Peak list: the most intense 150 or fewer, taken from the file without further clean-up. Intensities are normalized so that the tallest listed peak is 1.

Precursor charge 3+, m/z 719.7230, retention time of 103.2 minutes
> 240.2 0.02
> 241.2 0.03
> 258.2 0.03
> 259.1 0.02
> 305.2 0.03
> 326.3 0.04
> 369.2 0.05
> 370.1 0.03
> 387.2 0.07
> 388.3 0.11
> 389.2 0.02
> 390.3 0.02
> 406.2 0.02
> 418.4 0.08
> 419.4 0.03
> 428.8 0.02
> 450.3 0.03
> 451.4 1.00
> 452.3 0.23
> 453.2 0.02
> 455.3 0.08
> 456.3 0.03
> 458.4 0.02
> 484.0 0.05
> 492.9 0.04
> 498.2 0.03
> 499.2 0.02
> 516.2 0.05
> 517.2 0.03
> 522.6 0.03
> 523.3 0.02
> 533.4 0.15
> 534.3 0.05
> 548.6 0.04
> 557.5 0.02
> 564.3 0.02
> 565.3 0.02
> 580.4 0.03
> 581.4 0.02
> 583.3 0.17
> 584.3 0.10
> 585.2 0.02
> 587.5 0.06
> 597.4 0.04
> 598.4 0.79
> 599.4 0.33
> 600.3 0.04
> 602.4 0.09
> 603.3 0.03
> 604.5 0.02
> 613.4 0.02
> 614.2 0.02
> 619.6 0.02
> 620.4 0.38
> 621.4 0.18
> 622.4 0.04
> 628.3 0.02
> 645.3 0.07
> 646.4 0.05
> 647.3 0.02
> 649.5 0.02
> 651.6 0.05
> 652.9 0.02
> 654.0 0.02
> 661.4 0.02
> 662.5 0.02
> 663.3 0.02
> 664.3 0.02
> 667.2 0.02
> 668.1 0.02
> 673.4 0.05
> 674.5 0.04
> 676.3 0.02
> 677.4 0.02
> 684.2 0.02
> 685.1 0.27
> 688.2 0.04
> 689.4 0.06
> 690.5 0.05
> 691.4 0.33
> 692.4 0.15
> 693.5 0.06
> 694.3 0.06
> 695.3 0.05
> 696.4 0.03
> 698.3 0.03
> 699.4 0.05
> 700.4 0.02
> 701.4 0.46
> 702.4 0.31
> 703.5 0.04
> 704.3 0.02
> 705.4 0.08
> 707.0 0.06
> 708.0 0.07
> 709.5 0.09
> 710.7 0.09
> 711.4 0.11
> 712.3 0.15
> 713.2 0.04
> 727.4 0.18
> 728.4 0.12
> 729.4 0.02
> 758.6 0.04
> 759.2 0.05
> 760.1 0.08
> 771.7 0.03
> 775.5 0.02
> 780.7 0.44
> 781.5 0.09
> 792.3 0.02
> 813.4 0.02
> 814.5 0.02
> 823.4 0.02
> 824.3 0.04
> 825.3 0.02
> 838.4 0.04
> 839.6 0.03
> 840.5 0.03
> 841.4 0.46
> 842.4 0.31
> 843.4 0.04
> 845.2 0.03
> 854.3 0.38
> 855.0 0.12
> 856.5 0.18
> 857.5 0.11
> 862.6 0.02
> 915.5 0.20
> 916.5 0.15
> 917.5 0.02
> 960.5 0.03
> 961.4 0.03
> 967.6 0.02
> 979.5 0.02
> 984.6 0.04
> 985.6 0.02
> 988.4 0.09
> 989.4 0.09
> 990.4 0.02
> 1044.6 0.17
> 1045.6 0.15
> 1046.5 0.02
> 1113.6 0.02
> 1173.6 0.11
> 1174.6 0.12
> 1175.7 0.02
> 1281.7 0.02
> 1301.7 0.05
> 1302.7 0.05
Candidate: [TMTpro]-LDSVPVEEQEEFK[TMTpro]
Match confidence: 0.99
Mods: a TMTpro tag on the N-terminus and a TMTpro tag on K13
Calculated monoisotopic mass: 2156.1498 Da
Precursor mass error: -1.2 ppm
Share of listed intensity explained: 51%
Bonds covered: 10 of 12
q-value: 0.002
Protein match: Kinetochore protein Nuf2 (NUF2, Q9BZD4)
Location: 169-181
Protein's organism: Homo sapiens
Residues whose order the peaks leave open: V4-V6
Peak assignments: {"418.4": "b1", "419.4": "b1 13C", "451.4": "y1", "452.3": "y1 13C", "533.4": "b2", "534.3": "b2 13C", "580.4": "y2-H2O", "598.4": "y2", "599.4": "y2 13C", "602.4": "b3-H2O", "603.3": "b3-H2O 13C", "620.4": "b3", "621.4": "b3 13C", "691.4": "a4", "701.4": "b4-H2O", "709.5": "y3-H2O", "727.4": "y3", "780.7": "b11++", "838.4": "y4-H2O", "839.6": "y4-H2O 13C", "854.3": "b12++", "856.5": "y4", "857.5": "y4 13C", "915.5": "b6", "916.5": "b6 13C", "984.6": "y5", "985.6": "y5 13C", "1044.6": "b7", "1113.6": "y6", "1173.6": "b8", "1301.7": "b9", "1302.7": "b9 13C"}

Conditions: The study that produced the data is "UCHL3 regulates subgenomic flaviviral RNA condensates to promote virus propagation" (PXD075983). Taxonomy: Homo sapiens. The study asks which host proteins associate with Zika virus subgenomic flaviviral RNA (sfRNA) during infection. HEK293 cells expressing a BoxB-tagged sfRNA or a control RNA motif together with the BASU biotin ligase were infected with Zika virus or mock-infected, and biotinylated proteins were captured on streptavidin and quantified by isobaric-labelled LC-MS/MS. Proteolysis was carried out with trypsin. Acquired on Q Exactive HF with CID. The fragment scans are low resolution (about ±0.5 m/z).